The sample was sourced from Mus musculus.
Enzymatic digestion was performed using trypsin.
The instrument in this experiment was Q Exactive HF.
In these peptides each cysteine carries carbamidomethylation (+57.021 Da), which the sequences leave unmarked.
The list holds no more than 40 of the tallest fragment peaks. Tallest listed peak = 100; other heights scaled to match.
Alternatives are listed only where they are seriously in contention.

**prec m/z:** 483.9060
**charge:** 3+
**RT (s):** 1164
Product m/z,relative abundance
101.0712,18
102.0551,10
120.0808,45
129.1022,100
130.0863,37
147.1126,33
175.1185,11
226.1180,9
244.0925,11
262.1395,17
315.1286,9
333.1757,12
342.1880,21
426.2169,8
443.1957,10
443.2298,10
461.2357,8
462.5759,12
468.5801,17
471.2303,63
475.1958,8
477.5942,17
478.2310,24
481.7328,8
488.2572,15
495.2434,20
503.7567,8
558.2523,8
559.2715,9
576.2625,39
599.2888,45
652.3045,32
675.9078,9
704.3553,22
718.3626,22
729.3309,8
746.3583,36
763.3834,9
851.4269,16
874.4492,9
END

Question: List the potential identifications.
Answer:
1. RNAEQFKDQADK	99%

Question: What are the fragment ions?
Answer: 101.07 is imm Q | 102.06 is imm E | 120.08 is imm F | 129.10 is y1-H2O | 130.09 is y1-NH3 | 147.11 is y1 | 244.09 is DQ internal | 262.14 is y2 | 315.13 is NAE internal | 333.18 is y3 | 342.19 is b3 | 426.22 is y7 2+ | 461.24 is y4 | 471.23 is b4 | 478.23 is p-NH3 3+ | 481.73 is y8-NH3 2+ | 495.24 is b8 2+ | 558.25 is y5-H2O | 559.27 is b9 2+ | 576.26 is y5 | 599.29 is b5 | 652.30 is b11 2+ | 704.36 is y6 | 718.36 is a6 | 729.33 is b6-NH3 | 746.36 is b6 | 851.43 is y7 | 874.45 is b7

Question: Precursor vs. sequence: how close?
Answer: Taking 483.9075 as the calculated m/z, the error equals -3.2 ppm.

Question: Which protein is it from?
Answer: Myosin-9 (Myh9, Q8VDD5), residues 1856 to 1867.

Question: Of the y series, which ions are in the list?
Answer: y1, y2, y3, y4, y5, y6 and y7.